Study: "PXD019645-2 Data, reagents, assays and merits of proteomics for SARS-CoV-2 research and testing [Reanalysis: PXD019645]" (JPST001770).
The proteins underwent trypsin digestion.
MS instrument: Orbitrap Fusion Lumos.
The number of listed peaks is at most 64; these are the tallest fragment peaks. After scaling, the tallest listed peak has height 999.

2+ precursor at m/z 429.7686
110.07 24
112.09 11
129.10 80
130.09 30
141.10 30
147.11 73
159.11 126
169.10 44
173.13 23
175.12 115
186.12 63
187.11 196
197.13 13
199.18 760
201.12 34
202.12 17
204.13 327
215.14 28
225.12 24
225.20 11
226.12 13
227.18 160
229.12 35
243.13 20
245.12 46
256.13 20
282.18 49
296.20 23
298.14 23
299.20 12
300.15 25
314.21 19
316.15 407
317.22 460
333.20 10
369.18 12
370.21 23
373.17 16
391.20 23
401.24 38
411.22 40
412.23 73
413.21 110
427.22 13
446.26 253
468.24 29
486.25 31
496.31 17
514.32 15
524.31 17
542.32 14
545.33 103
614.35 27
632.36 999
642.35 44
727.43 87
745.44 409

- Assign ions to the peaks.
  147.11 = y(1) +K; 204.13 = y(2) +G; 317.22 = y(3) +L; 446.26 = y(4) +E; 545.33 = y(5) +V; 632.36 = y(6) +S; 745.44 = y(7) +L; 227.18 = b(2) +IL; 314.21 = b(3) +S; 542.32 = b(5) +VE; 129.10 = y(1)-H2O; 130.09 = y(1)-NH3; 186.12 = y(2)-H2O; 187.11 = y(2)-NH3; 614.35 = y(6)-H2O; 727.43 = y(7)-H2O; 296.20 = b(3)-H2O; 524.31 = b(5)-H2O; 199.18 = a(2); 514.32 = a(5); 173.13 = internal-LS-CO; 201.12 = internal-LS; 215.14 = internal-EL-CO; 225.12 = internal-EL-H2O; 229.12 = internal-VE; 243.13 = internal-EL; 298.14 = internal-SVE-H2O; 300.15 = internal-ELG; 316.15 = internal-SVE

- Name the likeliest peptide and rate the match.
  {"ILSVELGK": 0.99}

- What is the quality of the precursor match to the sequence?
  Referenced to the computed m/z of 429.7684, the error is +0.5 ppm.

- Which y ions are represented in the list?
  y1, y2, y3, y4, y5, y6 and y7.